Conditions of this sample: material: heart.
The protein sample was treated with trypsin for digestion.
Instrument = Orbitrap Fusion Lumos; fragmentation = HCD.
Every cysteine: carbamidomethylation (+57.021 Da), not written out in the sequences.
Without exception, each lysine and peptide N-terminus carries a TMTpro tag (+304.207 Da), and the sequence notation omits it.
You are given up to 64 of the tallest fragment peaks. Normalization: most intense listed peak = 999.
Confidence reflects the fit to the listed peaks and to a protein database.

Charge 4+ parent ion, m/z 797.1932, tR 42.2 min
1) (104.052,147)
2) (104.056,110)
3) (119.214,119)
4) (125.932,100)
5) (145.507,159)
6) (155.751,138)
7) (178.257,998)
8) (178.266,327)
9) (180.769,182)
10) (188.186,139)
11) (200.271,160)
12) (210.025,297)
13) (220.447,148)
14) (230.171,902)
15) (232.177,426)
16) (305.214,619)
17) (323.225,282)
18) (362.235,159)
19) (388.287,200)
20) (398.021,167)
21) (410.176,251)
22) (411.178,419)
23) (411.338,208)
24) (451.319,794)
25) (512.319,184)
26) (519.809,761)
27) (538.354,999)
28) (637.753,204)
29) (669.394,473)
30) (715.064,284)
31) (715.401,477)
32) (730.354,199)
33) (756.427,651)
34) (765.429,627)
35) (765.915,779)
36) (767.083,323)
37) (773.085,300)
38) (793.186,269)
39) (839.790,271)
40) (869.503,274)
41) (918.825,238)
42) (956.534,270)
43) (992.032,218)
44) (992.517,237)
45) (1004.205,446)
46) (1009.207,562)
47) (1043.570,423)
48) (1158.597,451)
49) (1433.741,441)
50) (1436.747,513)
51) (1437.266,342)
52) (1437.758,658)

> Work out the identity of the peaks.
451.319 [y(1) +K]; 538.354 [y(2) +S]; 669.394 [y(3) +M]; 756.427 [y(4) +S]; 869.503 [y(5) +L]; 956.534 [y(6) +S]; 1043.570 [y(7) +S]; 1158.597 [y(8) +D]; 362.235 [b(1) +G]; 519.809 [b(4) 2+ +KED]; 715.064 [b(11) 3+]; 773.085 [b(13) 3+ +SS]; 839.790 [b(15) 3+ +LS]; 104.052 [imm. M]; 305.214 [cleaved tag]; 715.401 [b(11) 3+ iso1]

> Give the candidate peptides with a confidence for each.
GKEDISQNKDDSSLSMSK
Assignment confidence: 99%

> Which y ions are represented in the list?
y1, y2, y3, y4, y5, y6, y7 and y8.

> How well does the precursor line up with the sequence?
With a calculated m/z of 797.1921, the error comes to +1.4 ppm.

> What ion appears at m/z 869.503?
Identity of m/z 869.503: y(5) - the last 5 residues (LSMSK), charge 1+.

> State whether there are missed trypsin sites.
n = 2; after K2 and K9.